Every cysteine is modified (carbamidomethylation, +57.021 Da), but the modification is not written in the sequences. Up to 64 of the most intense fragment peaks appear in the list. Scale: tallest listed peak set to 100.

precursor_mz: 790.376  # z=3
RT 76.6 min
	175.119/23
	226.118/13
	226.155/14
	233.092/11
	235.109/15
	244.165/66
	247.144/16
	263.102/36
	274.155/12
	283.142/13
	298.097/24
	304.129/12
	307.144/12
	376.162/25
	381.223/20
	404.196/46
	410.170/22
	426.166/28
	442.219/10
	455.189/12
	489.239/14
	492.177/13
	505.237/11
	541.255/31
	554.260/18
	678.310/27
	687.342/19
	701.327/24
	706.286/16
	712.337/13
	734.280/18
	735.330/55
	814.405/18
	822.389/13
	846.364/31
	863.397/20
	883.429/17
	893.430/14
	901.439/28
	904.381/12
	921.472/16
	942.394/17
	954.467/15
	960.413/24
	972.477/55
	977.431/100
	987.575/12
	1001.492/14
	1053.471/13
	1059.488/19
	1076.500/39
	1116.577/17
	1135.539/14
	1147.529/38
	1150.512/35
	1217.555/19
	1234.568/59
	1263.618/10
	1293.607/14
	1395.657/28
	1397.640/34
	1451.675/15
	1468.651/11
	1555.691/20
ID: KYFDFLSAYSAVNQGHCHPK (confident, 99%)
Mods: only the fixed ones
Intensity explained: 67%
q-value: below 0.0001
Peak annotations: 226.155: y2-H2O | 235.109: internal AY | 244.165: y2 | 263.102: internal FD | 274.155: b2-H2O | 298.097: internal HC | 381.223: y3 | 410.170: internal FDF | 426.166: internal YFD | 442.219: b7-H2O++ | 492.177: internal GHCH | 541.255: y4 | 554.260: b4 | 678.310: y5 | 701.327: b5 | 735.330: y6 | 814.405: b6 | 846.364: y7-NH3 | 863.397: y7 | 883.429: b7-H2O | 901.439: b7 | 954.467: b8-H2O | 960.413: y8-NH3 | 972.477: b8 | 977.431: y8 | 1059.488: y9-NH3 | 1076.500: y9 | 1135.539: b9 | 1147.529: y10 | 1217.555: y11-NH3 | 1234.568: y11 | 1293.607: b11 | 1397.640: y12 | 1468.651: y13 | 1555.691: y14

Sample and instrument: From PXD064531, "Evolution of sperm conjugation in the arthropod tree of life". The protease here was trypsin. Data acquired on Orbitrap Fusion Lumos.